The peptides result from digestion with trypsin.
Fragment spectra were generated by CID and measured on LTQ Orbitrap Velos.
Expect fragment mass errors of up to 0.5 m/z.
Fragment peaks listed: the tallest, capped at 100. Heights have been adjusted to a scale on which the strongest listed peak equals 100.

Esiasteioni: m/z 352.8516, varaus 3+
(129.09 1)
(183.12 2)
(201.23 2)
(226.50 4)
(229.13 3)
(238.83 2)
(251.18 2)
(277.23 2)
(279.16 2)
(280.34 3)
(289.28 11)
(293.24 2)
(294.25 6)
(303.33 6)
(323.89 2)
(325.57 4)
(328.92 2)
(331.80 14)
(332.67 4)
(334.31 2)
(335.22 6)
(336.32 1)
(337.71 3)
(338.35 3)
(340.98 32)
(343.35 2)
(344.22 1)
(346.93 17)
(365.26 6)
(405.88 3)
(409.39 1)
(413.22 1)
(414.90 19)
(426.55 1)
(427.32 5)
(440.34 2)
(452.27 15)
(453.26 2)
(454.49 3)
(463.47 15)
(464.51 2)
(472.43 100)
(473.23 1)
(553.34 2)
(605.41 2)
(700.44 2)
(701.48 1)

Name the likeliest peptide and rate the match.
LDKFTSAM[Oxidation]K
Posterior probability: 0.99

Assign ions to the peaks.
b2 = 229.13, y2 = 294.25, b5++ = 303.33, b6-H2O++ = 337.71, y3 = 365.26, y7-H2O++ = 405.88, y7++ = 414.90, y4 = 452.27, y4 isotope = 453.26, y8-H2O++ = 463.47, y8++ = 472.43, y5 = 553.34, b5 = 605.41, y6 = 700.44, y6 isotope = 701.48

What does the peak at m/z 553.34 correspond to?
Ion y5 is the peak at m/z 553.34: the last 5 residues (TSAMK), charge 1+.

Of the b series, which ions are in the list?
b2 and b5.